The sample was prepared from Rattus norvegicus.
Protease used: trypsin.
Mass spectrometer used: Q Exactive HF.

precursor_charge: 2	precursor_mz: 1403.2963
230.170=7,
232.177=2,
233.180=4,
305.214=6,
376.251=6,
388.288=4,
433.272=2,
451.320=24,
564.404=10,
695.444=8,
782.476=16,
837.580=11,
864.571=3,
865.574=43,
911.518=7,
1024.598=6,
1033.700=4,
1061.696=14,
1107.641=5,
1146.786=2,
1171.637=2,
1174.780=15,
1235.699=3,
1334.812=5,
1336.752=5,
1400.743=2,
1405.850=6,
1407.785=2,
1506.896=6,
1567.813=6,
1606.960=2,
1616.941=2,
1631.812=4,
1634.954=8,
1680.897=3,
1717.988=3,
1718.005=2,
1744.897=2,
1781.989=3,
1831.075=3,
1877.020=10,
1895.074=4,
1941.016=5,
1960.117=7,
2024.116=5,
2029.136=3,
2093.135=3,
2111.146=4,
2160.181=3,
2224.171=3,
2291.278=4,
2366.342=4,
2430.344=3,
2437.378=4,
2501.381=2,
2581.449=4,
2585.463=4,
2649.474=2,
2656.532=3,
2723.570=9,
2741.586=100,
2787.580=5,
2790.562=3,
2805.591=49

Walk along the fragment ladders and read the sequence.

The 2+ precursor ion, m/z 1403.2963, has neutral mass 2804.578 Da.

y series read C-terminus first; origin at water plus a proton (19.018):
y1 451.320: +432.302 = K(+304.21)
y2 564.404: +113.084 = L/I
y3 695.444: +131.040 = M
y4 782.476: +87.032 = S
y5 911.518: +129.042 = E
y6 1024.598: +113.080 = L/I
y7 1171.637: +147.039 = M(+15.99)
y9 1400.743: +229.106 = a gap that may be Q + T (this step gives no order)
y11 1631.812: +231.069 = a gap that may be A + C(+57.02) (this step gives no order)
y12 1744.897: +113.085 = L/I
y14 1941.016: +196.119 = a gap that may be P + V (this step gives no order)
y16 2430.344: +489.328 = a gap that may be G + K(+304.21) (this step gives no order)
Subtracting the last y ion from MH+: 375.24 = A with the terminal +304.21

Stepping through the b ions from the N-terminus, beginning from a proton (1.007):
b1 376.251: +375.244 = A with the terminal +304.21
b2 433.272: +57.021 = G
b3 865.574: +432.302 = K(+304.21)
b5 1061.696: +196.122 = a gap that may be P + V (this step gives no order)
b6 1174.780: +113.084 = L/I
b7 1334.812: +160.032 = C(+57.02)
b8 1405.850: +71.038 = A
b9 1506.896: +101.046 = T
b10 1634.954: +128.058 = Q
b11 1781.989: +147.035 = M(+15.99)
b12 1895.074: +113.085 = L/I
b13 2024.116: +129.042 = E
b14 2111.146: +87.030 = S
Gap between the last b ion and the whole peptide (MH+, less water): 676.43 = residues not identified by this step

Result: (tmtpro)-AGK(tmtpro)<196.122>LC(cam)ATQM(ox)LESMLK(tmtpro), incomplete where a mass is shown. L is written for L/I.

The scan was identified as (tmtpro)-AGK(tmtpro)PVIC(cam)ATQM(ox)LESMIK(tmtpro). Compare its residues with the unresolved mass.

The gap of 196.122 is PV, calculated 196.121.
The whole peptide comes to 2804.578 Da, against 2804.578 measured.

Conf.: 0.99
Fragment assignments: 305.214 is intact tag, 376.251 is b1, 433.272 is b2, 451.320 is y1, 564.404 is y2, 695.444 is y3, 782.476 is y4, 837.580 is a3, 865.574 is b3, 911.518 is y5, 1024.598 is y6, 1033.700 is a5, 1061.696 is b5, 1107.641 is y7-CH4SO, 1146.786 is a6, 1171.637 is y7, 1174.780 is b6, 1235.699 is y8-CH4SO, 1334.812 is b7, 1336.752 is y9-CH4SO, 1400.743 is y9, 1405.850 is b8, 1407.785 is y10-CH4SO, 1506.896 is b9, 1567.813 is y11-CH4SO, 1606.960 is a10, 1616.941 is b10-H2O, 1631.812 is y11, 1634.954 is b10, 1680.897 is y12-CH4SO, 1717.988 is b11-CH4SO, 1744.897 is y12, 1781.989 is b11, 1831.075 is b12-CH4SO, 1877.020 is y14-CH4SO, 1895.074 is b12, 1941.016 is y14, 1960.117 is b13-CH4SO, 2024.116 is b13, 2093.135 is b14-H2O, 2111.146 is b14, 2224.171 is b15-H2O, 2291.278 is b16-CH4SO, 2366.342 is y16-CH4SO, 2430.344 is y16, 2805.591 is precursor